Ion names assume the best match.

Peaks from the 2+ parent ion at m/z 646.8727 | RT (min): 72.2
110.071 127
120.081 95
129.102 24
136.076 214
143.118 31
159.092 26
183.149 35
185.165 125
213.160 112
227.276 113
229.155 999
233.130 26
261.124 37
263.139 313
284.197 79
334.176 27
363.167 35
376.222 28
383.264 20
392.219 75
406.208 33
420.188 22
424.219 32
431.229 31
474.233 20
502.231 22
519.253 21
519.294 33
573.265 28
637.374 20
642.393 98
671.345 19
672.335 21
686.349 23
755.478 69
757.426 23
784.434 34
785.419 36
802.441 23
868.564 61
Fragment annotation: 229.16 = y2 +PI, 392.22 = y3 +Y, 213.16 = b2 +LV, 284.20 = b3 +A, 383.26 = b4 +V, 802.44 = b8, 784.43 = b8-18, 785.42 = b8-17, 185.17 = a2, 233.13 = int(YP-28), 261.12 = int(YP), 263.14 = int(VY), 363.17 = int(NTF), 420.19 = int(GNTF), 120.08 = imm. F, 136.08 = imm. Y
Top hit: LVAVGNTFVYPI
Estimated confidence: 90%
Modifications: none
Calculated monoisotopic mass: 1291.7176 Da
Backbone bonds with an ion: 6 of 11
Observed mass: 1291.731 Da
Termini: one end was not made by the enzyme

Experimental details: Enzymatic digestion was performed using trypsin. Acquired with HCD fragmentation.